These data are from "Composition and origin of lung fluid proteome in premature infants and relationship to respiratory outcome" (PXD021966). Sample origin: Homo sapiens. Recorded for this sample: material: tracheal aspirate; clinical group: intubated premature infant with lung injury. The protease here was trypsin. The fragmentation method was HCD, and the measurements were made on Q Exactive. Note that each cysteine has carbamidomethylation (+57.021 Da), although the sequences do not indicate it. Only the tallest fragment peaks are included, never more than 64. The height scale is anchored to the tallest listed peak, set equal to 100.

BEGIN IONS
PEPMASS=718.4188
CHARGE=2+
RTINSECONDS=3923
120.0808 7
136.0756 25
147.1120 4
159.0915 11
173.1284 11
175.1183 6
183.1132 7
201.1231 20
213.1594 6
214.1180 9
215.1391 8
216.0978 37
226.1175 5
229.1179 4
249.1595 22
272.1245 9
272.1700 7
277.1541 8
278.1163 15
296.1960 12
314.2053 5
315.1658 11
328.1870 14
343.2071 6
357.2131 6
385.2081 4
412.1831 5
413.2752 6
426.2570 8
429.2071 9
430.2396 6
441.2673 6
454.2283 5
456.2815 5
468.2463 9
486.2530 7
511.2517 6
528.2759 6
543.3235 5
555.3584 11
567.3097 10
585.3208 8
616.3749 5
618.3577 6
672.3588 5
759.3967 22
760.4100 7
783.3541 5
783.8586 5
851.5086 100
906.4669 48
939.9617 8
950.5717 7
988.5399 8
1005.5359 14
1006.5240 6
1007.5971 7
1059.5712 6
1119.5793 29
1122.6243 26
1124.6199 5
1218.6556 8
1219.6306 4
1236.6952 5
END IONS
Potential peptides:
* ISIIIHSSLAEPR	tentative
* IISIIHSSLAEPR	doubtful
Precursor neutral mass: 1434.823 Da
Peak annotations for the leading candidate:
m/z 173.13: a2
m/z 175.12: y1
m/z 183.11: b2-H2O
m/z 201.12: b2
m/z 272.17: y2
m/z 296.20: b3-H2O
m/z 314.21: b3
m/z 426.26: b8^2+
m/z 618.36: y11^2+
m/z 672.36: y6
m/z 759.40: y7
m/z 851.51: b8
m/z 1122.62: y10